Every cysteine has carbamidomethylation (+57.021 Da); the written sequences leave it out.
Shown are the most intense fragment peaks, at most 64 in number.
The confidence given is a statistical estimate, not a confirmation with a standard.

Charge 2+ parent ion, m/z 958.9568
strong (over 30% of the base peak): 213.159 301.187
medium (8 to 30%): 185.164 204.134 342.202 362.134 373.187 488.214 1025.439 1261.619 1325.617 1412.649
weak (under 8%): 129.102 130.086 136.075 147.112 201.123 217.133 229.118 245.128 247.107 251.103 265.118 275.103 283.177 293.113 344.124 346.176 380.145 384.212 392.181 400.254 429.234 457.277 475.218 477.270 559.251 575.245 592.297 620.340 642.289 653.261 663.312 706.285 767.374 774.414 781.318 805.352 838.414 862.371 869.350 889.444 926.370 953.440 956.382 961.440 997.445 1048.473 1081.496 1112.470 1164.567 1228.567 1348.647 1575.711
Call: LVEYSPFQDAM(+15.99)YGVPGK (0.99)
Modified residues: oxidation on M11
Error: -1.9 ppm
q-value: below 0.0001
Measured neutral mass: 1915.899 Da
Order not fixed by the main ion series: L1-V2
Annotated peaks: y3 (301.187) | b2 (213.159) | a2 (185.164) | b3 (342.202) | y12 (1325.617) | y12-CH4SO (1261.619) | y2 (204.134) | internal EYS-H2O (362.134) | internal PFQD (488.214) | y13 (1412.649) | internal PFQ (373.187) | y1 (147.112) | internal PFQDA (559.251) | internal VE (229.118) | y10 (1081.496) | y6 (620.340) | internal EY-CO (265.118) | y9 (953.440) | internal EYS (380.145) | y3-H2O (283.177) | internal EY (293.113) | y13-CH4SO (1348.647) | y5 (457.277) | y12++ (663.312) | internal PFQDAM(+15.99) (706.285) | y8 (838.414) | internal PF-CO (217.133) | y11 (1228.567) | immonium Y (136.075) | y1-H2O (129.102) | y7 (767.374) | internal EY-H2O (275.103) | internal YS (251.103) | internal VEY (392.181) | internal PF (245.128) | y8-CH4SO (774.414) | y14 (1575.711) | y4 (400.254) | b5 (592.297) | y9-CH4SO (889.444) | internal VE-CO (201.123) | y1-NH3 (130.086) | y11-CH4SO (1164.567)

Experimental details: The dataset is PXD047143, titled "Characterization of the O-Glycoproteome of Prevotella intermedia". The sample under study is from Prevotella intermedia ATCC 25611 = DSM 20706. Recorded for this sample: strain: ATCC 25611. Digest: trypsin. What were the spectra measured on? Orbitrap Fusion Lumos.